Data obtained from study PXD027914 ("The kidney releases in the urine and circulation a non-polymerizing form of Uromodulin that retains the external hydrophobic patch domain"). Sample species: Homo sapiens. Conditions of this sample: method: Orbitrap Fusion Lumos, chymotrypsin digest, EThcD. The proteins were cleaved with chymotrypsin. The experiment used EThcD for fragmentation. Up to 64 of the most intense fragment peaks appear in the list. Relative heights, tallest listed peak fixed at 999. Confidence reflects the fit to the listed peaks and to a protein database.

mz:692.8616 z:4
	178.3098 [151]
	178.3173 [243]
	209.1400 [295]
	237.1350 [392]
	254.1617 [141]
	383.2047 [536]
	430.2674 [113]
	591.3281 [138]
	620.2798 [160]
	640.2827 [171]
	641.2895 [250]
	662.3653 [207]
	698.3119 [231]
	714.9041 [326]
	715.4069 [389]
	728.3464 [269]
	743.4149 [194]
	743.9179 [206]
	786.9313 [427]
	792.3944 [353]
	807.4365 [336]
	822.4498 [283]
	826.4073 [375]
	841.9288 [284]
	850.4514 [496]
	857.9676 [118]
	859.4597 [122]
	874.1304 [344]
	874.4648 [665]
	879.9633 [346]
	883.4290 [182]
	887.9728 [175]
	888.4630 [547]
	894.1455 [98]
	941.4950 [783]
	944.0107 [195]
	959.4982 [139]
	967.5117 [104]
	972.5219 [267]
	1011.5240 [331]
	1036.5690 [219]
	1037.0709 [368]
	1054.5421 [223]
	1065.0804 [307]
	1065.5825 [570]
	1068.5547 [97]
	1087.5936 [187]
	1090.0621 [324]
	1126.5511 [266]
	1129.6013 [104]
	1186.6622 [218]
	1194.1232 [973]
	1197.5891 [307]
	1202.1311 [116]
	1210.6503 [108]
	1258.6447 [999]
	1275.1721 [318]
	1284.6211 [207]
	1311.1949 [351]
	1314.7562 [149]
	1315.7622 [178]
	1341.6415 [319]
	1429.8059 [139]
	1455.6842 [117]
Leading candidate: HVEEEGKGKDASGNKVKAEPAKIEAF, probability 99%
Modified residues: none | Molecular formula: C120H194N34O41 | Calculated mass: 2767.4141 Da | Mass error: +1.2 ppm | Backbone bonds with an ion: 22 of 25 | From protein: Phosphoglycerate kinase 1 (PGK1, P00558) | Protein positions: 125-150 | Protein's organism: Homo sapiens
Fragment matches:
1258.6447	z24^2
1194.1232	z23^2
941.4950	c18^2
874.4648	c25^3 13C
1065.5825	z21^2 13C
888.4630	z8
383.2047	c3
850.4514	c24^3
786.9313	z15^2
237.1350	b2
715.4069	z13^2 13C
826.4073	c7
1037.0709	z20^2 13C
792.3944	c15^2
879.9633	z17^2
874.1304	c25^3
807.4365	c23^3
1011.5240	c9
714.9041	z13^2
1090.0621	c21^2
1341.6415	c13
1275.1721	c24^2
1065.0804	z21^2
1197.5891	c11
209.1400	a2
841.9288	c16^2
822.4498	z16^2
728.3464	c14^2
972.5219	z19^2
1126.5511	c10
641.2895	c5
698.3119	c6
1054.5421	c20^2
1036.5690	z20^2
1186.6622	z11
662.3653	z6
1284.6211	c12
743.9179	z14^2 13C
944.0107	z18^2
743.4149	z14^2
1087.5936	z10
883.4290	c8
1315.7622	z12+H
887.9728	y17^2
640.2827	c5-H
1314.7562	z12
254.1617	c2
959.4982	z9
1429.8059	z13+H
591.3281	z5
1455.6842	c14
1202.1311	b23^2
1210.6503	c23^2
1129.6013	z22^2